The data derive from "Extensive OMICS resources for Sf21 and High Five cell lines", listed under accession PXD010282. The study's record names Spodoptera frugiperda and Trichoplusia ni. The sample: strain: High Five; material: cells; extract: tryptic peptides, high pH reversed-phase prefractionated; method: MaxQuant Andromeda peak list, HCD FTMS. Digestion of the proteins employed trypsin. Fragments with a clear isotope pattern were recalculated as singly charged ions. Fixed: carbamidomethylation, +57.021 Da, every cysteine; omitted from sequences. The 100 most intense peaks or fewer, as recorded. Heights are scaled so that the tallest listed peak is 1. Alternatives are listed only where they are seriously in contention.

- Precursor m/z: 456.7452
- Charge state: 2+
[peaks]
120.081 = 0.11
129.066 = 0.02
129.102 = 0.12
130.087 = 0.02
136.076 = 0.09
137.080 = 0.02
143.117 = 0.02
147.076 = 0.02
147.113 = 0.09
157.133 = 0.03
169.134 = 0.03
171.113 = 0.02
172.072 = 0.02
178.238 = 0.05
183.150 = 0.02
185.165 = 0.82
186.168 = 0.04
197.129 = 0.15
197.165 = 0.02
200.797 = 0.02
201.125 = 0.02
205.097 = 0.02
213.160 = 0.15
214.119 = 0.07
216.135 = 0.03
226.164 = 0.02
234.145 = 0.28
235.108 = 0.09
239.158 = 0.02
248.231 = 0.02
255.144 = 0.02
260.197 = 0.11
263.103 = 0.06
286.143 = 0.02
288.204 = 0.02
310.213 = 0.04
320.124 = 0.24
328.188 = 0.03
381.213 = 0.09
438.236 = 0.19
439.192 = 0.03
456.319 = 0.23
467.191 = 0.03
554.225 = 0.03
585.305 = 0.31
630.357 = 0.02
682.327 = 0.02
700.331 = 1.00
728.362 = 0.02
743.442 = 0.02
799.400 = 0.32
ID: LVDFGFSK - confident, 99%
Calculated mass: 911.4753 Da
Explained intensity: 77%
Peak labels: 700.331 -> y6 | 185.165 -> a2 | 799.400 -> y7 | 585.305 -> y5 | 234.145 -> y2 | 320.124 -> internal-DFG | 438.236 -> y4 | 213.160 -> b2 | 129.102 -> y1-H2O | 120.081 -> immonium F | 147.113 -> y1 | 235.108 -> internal-FS | 381.213 -> y3 | 263.103 -> internal-DF | 186.168 -> a2 13C | 216.135 -> y2-H2O | 328.188 -> b3 | 467.191 -> internal-DFGF | 682.327 -> y6-H2O | 205.097 -> internal-FG | 130.087 -> y1-NH3